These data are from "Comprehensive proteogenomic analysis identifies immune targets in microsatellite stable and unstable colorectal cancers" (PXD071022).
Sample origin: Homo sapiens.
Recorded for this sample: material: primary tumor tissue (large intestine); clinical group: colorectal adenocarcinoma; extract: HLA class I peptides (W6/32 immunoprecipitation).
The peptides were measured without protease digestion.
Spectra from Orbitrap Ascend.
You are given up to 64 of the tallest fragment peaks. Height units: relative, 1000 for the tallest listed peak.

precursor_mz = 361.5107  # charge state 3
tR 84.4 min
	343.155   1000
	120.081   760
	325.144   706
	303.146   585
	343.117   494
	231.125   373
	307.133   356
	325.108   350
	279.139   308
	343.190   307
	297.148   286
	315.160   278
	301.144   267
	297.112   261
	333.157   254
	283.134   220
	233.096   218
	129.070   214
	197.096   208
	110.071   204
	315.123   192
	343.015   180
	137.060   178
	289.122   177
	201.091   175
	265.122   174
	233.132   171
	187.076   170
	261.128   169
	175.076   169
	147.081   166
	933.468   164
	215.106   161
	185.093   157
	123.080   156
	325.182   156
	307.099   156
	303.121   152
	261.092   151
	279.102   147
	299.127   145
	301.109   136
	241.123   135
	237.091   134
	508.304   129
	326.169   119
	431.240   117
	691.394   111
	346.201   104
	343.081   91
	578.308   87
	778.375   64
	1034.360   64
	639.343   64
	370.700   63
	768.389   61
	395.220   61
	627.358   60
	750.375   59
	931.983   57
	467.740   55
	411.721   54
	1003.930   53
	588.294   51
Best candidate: MEMLFKHF
Probability: 0.99
PTMs: none
Formula: C51H75N11O11S2
Cleavages seen: 5 of 7
From protein: Protein transport protein Sec24C (SEC24C, P53992)
Location: 1058-1065
Organism: Homo sapiens
Neutral mass: 1081.510 Da
Stretches of unproven order: M1-E2, H7-F8
Interpreted peaks:
* 110.071 = immonium H
* 120.081 = immonium F
* 233.096 = a2
* 261.092 = b2
* 303.146 = y2
* 346.201 = y5 2+
* 411.721 = y6 2+
* 431.240 = y3
* 578.308 = y4
* 691.394 = y5
* 933.468 = y7-H2O